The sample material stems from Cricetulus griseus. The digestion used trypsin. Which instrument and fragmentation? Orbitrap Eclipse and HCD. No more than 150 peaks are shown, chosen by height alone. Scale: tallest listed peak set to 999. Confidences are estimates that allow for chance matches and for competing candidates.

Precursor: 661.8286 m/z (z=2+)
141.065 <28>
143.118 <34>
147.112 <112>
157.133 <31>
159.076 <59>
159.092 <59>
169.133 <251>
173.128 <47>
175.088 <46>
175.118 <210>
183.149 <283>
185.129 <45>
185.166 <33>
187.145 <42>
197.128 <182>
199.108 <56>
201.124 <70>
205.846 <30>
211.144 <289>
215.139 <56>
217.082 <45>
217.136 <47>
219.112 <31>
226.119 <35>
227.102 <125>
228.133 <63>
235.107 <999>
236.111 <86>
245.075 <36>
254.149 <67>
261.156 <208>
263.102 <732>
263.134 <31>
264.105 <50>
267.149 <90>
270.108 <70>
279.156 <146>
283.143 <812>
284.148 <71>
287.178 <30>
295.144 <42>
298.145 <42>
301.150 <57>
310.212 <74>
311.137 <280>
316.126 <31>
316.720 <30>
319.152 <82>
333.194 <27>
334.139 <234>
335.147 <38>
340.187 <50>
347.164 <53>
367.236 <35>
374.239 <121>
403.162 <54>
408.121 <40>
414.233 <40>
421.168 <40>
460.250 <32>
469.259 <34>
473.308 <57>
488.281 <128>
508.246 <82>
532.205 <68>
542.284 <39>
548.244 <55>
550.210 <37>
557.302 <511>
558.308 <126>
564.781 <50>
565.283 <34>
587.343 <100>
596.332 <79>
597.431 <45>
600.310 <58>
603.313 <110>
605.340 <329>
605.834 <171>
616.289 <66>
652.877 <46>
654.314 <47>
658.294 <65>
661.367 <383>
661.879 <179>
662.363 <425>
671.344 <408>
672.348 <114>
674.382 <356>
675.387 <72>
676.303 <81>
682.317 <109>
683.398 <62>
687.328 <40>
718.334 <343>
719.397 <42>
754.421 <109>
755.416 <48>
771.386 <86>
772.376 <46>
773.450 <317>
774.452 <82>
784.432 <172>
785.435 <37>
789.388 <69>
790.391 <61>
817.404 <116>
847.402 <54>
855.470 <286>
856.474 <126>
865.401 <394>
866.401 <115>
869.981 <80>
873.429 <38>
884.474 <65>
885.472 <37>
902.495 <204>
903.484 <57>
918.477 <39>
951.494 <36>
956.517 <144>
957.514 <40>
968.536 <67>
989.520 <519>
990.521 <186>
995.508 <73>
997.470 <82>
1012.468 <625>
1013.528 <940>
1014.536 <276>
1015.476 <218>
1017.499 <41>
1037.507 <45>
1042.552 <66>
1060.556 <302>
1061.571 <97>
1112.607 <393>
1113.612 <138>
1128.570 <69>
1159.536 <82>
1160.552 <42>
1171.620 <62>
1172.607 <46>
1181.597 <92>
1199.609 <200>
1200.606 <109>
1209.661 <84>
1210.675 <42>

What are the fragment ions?
mz,ion
147.112,y1 +K
261.156,y2 +N
374.239,y3 +L
473.308,y4 +V
674.382,y6 +SN
773.450,y7 +V
902.495,y8 +E
989.520,y9 +S
1060.556,y10 +A
263.102,b2 +DF
334.139,b3 +A
421.168,b4 +S
550.210,b5 +E
884.474,y8-H2O
1042.552,y10-H2O
316.126,b3-H2O
403.162,b4-H2O
532.205,b5-H2O
235.107,a2
301.150,VSN internal
414.233,SNVL internal
236.111,a2 isotope
264.105,b2 isotope
675.387,y6 isotope
774.452,y7 isotope
885.472,y8-H2O isotope
990.521,y9 isotope

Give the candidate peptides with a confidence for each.
DFASEVSNVLNK
How sure: very high
Apparently also in the isolation window: LPVGTTATLFFR, 2+, precursor 661.88. Ions: y1 175.118, b2 211.144, b3 310.212, b4 367.236, y6 754.421, y7 855.470, y8 956.517, y10 1112.607, y11 1209.661